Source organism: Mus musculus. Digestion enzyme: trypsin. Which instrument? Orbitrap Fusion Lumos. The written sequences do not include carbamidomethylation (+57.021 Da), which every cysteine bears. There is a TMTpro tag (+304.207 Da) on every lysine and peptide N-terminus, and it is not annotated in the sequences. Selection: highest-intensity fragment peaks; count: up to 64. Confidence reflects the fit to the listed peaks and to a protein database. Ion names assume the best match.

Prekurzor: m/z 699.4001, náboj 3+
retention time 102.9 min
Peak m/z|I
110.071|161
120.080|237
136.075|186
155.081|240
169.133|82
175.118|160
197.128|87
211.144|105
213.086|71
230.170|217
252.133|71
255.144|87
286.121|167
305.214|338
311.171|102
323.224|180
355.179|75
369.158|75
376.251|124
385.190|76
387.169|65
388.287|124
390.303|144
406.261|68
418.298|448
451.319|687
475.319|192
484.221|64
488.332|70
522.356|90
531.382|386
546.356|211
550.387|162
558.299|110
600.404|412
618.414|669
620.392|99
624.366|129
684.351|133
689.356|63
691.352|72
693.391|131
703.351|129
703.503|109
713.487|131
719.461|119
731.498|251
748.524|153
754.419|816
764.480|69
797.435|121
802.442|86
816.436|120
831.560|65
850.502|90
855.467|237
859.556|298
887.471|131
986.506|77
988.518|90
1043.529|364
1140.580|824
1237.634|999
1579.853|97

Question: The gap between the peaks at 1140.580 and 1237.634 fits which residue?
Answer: The interval measures 97.054 and matches proline (P), residue mass 97.053.

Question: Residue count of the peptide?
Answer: 17 residues long.

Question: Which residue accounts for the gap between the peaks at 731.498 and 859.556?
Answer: gap=128.058; residue=glutamine (Q); residue mass=128.059

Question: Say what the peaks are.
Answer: y_1 +R = 175.118, y_5 = 558.299, y_7 +PV = 754.419, y_8 +T = 855.467, y_9 +M = 986.506, y_10 +G = 1043.529, y_11 +P = 1140.580, y_12 +P = 1237.634, b_1 +L = 418.298, b_2 +L = 531.382, b_3 +S = 618.414, b_4 +L = 731.498, b_5 +Q = 859.556, y_2-NH3 = 255.144, b_3-H2O = 600.404, b_4-H2O = 713.487, a_1 = 390.303, a_4 = 703.503, a_5 = 831.560, parent-H2O+++ = 693.391, internal PG = 155.081, internal PV-CO = 169.133, internal PV = 197.128, internal PPG = 252.133, internal PGM = 286.121, internal PGMT = 387.169, internal PPGMT = 484.221, tag ion = 305.214

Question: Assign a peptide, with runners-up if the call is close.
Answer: LLSLQPPGMTPVSQAPR (99%)

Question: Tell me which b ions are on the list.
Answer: b1, b2, b3, b4 and b5.

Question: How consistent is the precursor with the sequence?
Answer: By calculation the m/z is 699.4001, which means an error of 0.0 ppm.

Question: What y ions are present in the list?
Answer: y1, y5, y7, y8, y9, y10, y11 and y12.